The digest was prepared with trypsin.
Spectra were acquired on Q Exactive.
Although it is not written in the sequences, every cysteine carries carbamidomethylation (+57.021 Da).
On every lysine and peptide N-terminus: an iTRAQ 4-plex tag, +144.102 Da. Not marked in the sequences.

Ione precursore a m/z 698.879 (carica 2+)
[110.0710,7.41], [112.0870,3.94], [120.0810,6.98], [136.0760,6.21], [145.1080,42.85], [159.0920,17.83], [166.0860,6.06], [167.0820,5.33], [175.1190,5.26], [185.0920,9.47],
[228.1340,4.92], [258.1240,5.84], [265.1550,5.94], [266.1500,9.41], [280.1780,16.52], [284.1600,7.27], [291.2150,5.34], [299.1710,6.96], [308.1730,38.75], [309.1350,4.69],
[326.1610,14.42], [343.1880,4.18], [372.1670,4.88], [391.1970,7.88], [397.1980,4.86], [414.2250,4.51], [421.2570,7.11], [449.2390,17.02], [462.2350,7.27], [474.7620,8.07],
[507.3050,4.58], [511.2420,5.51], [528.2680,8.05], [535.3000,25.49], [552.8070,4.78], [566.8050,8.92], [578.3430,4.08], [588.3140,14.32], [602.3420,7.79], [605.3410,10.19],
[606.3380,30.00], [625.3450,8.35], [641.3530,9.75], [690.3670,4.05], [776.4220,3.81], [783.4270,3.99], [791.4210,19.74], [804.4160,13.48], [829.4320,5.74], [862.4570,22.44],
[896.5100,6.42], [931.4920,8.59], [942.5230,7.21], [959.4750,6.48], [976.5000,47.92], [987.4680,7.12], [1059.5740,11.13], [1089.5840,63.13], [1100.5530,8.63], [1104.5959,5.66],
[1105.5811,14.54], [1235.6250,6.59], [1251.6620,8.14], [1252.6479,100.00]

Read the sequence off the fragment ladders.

Precursor neutral mass is 1395.743 Da (m/z 698.879, charge state 2+).

The y-ion series, read from the C-terminus, with a start of 19.018 (water plus a proton):
y1 166.0860: +147.0682 = F
y2 265.1550: +99.0690 = V
y4 449.2390: +184.0840 = possibly P + S
y5 605.3410: +156.1020 = R
y6 791.4210: +186.0800 = W
y7 862.4570: +71.0360 = A
y8 976.5000: +114.0430 = N
y9 1089.5840: +113.0840 = L/I
Gap from the last y ion to MH+: 307.17 = Y with the terminal +144.10

In the b series, reading runs from the N-terminus and begins at a proton (1.007):
b1 308.1730: +307.1657 = Y with the terminal +144.10
b2 421.2570: +113.0840 = L/I
b3 535.3000: +114.0430 = N
b4 606.3380: +71.0380 = A

Partial sequence: YLNAWR[184.0840 Da]VF. Read L as L or I.

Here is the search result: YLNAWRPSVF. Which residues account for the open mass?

The gap of 184.0840 is PS, calculated 184.085.
Total: 1395.742 Da calculated, 1395.743 Da from the precursor.

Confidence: 99%
Ions assigned:
166.0860  y(1) +F
265.1550  y(2) +V
449.2390  y(4) +PS
605.3410  y(5) +R
791.4210  y(6) +W
862.4570  y(7) +A
976.5000  y(8) +N
1089.5840  y(9) +L
308.1730  b(1) +Y
421.2570  b(2) +L
535.3000  b(3) +N
606.3380  b(4) +A
474.7620  b(6)++ +WR
566.8050  b(8)++ +PS
588.3140  y(5)-NH3
959.4750  y(8)-NH3
931.4920  b(6)-NH3
280.1780  a(1)
507.3050  a(3)
578.3430  a(4)
690.3670  precursor-NH3++
167.0820  PS-H2O internal
185.0920  PS internal
228.1340  LN internal
258.1240  AW internal
266.1500  PSV-H2O internal
284.1600  PSV internal
299.1710  LNA internal
343.1880  WR internal
372.1670  NAW internal
414.2250  AWR internal
528.2680  NAWR internal
112.0870  imm(R-NH3)
120.0810  imm(F)
136.0760  imm(Y)
159.0920  imm(W)
145.1080  whole tag